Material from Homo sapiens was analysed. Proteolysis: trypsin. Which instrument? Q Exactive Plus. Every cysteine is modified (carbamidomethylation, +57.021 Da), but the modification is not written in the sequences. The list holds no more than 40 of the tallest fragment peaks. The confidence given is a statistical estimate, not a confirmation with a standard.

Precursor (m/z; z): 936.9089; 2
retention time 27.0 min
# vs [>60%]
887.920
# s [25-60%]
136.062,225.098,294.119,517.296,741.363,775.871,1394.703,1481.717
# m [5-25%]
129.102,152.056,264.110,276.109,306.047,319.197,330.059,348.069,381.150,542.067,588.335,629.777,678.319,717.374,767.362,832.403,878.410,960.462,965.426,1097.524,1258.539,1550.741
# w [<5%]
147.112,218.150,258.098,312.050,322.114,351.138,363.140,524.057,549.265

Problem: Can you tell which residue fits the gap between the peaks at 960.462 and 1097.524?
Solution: The separation is 137.062, consistent with histidine (H) at residue mass 137.059.

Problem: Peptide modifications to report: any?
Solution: Yes. Present: phosphorylation on S3.

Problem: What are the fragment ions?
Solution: [(887.920, "prec-H3PO4++"), (225.098, "b2"), (294.119, "b3-H3PO4"), (1481.717, "y14"), (517.296, "y5"), (741.363, "y14++"), (775.871, "y15-H3PO4++"), (1394.703, "y13"), (1258.539, "b12-H3PO4"), (1097.524, "y10"), (381.150, "b4-H3PO4"), (588.335, "y6"), (960.462, "y9"), (1550.741, "y15-H3PO4"), (832.403, "y8"), (717.374, "y7"), (319.197, "y3"), (678.319, "b7-H3PO4"), (129.102, "y1-H2O"), (629.777, "b12-H3PO4++"), (218.150, "y2"), (549.265, "y10++"), (147.112, "y1")]

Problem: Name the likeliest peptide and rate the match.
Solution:
* SHS(ph)SPSLHQDEAPTTAK (90%)
* SHSS(ph)PSLHQDEAPTTAK (10%)
Too few site-determining ions to place the modification firmly.

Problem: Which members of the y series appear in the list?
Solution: y1, y2, y3, y5, y6, y7, y8, y9, y10, y13 and y14.

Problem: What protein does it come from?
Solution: PH and SEC7 domain-containing protein 4 (PSD4, Q8NDX1), residues 1017 to 1033.

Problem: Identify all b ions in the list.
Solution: b2.